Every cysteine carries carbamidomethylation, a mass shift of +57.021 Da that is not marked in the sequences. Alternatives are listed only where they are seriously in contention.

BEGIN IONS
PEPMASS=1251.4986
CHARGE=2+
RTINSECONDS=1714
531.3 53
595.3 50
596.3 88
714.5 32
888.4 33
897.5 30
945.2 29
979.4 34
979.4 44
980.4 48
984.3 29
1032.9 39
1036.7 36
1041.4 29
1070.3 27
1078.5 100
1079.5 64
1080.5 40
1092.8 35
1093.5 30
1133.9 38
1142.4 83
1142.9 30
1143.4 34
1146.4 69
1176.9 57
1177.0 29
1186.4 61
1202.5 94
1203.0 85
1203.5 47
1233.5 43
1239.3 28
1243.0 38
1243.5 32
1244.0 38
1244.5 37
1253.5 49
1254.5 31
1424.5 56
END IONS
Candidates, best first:
  HITENGPTEVDYS[Phospho]PSDMQDSSL (prob. 85%)
  something else (prob. 15%)
Mods: phosphorylation on S13
Calculated monoisotopic mass: 2500.9941 Da
Error: -4.6 ppm
Share of listed intensity explained: 32%
Organism: Homo sapiens
Observed mass: 2500.983 Da
Ions assigned: 595.3 is b5 | 979.4 is y9 or b9 | 1041.4 is b18++ | 1078.5 is b10 | 1079.5 is b10 M+1 | 1093.5 is b20-H3PO4++ | 1142.9 is b20++ | 1146.4 is y10 | 1177.0 is b21-H2O++ | 1202.5 is p-H3PO4++ | 1424.5 is y12

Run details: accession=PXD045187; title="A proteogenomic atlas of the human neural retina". Sample source (organism): Homo sapiens. Retina homogenised, reduced/alkylated, in-solution digestion with trypsin, chymotrypsin or LysC+AspN; Evosep One C18 (30 samples/day), timsTOF Pro 2, positive mode dda-PASEF. The sample: material: neural retina; clinical group: healthy (no visual impairment). Proteolysis was carried out with chymotrypsin. Instrument: timsTOF Pro 2. The fragment scans are low resolution (about ±0.5 m/z).